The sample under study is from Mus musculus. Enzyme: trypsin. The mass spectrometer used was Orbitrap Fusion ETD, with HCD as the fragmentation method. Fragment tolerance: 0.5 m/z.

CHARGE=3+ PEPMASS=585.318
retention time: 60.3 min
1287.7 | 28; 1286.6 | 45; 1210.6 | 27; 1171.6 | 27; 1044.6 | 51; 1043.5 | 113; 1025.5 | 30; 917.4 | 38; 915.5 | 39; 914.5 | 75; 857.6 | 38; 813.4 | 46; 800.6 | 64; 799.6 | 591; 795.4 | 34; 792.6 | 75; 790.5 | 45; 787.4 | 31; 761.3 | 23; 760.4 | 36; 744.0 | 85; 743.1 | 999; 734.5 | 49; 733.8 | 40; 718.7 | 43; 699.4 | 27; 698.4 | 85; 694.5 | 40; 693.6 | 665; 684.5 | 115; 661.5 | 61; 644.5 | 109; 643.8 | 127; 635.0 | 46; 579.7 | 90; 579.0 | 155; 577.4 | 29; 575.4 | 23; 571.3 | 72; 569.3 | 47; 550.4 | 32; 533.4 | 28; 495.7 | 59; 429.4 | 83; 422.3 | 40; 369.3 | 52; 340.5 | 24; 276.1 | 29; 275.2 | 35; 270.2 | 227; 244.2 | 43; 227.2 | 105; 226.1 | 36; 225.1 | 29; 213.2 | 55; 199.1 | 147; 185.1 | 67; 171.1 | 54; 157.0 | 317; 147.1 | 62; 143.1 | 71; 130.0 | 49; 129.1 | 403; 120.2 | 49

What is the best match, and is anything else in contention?
[+43.0058]-LLVVDKETDEFFKK (0.85)

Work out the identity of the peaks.
- y1, 147.1
- y2, 275.2
- y3, 422.3
- y4, 569.3
- y5, 698.4
- y6, 813.4
- y7, 914.5
- y8, 1043.5
- y9, 1171.6
- y10, 1286.6
- y10++, 643.8
- y11++, 693.6
- y12++, 743.1
- y13++, 799.6
- b1, 157.0
- b2, 270.2
- b3, 369.3
- y8-H2O, 1025.5
- y11-H2O++, 684.5
- a1 or y1-H2O, 129.1
- p-H2O+++, 579.7
- imm. F, 120.2
- y5 isotope, 699.4
- y7 isotope, 915.5
- y8 isotope, 1044.6
- y10 isotope, 1287.7